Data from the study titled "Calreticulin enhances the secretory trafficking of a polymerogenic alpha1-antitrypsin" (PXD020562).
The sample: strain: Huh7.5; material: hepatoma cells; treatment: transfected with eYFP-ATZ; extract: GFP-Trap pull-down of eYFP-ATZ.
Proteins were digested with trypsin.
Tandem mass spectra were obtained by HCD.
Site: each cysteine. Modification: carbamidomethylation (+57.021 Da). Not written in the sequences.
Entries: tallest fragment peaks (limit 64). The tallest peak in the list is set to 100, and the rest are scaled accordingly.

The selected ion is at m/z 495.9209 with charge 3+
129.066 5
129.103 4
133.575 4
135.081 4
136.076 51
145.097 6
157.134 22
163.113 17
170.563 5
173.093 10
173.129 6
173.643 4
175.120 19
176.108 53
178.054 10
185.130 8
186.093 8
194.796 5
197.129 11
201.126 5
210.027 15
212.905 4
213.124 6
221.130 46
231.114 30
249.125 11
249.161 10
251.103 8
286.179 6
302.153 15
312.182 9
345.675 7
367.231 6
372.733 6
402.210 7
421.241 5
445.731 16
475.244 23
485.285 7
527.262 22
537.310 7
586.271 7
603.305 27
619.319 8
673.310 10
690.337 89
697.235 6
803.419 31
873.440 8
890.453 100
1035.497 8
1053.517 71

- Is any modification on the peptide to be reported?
  No modification to report.

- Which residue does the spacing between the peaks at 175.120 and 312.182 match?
  The peaks are 137.062 apart, matching histidine (H) with residue mass 137.059.

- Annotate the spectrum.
  * 890.453 = y7
* 690.337 = y5
* 1053.517 = y8
* 136.076 = imm. Y
* 221.130 = a2
* 803.419 = y6
* 231.114 = b2-H2O
* 603.305 = y4
* 475.244 = y3
* 527.262 = y8(2+)
* 157.134 = internal AL-CO
* 175.120 = y1
* 445.731 = y7(2+)
* 302.153 = y4(2+)
* 249.125 = b2
* 173.093 = internal TA
* 673.310 = y5-NH3
* 312.182 = y2
* 619.319 = y10(2+)
* 185.130 = internal AL
* 251.103 = internal YS
* 1035.497 = y8-H2O
* 586.271 = y4-NH3
* 345.675 = y5(2+)
* 402.210 = y6(2+)
* 286.179 = internal TAL
* 145.097 = internal TA-CO
* 173.129 = internal SL-CO
* 201.126 = internal SL

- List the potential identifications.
  FTALYSLSQYHR
Confidence: 0.99
Other candidates: -

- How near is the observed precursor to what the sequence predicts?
  Calculated m/z 495.9210 implies an error of -0.2 ppm.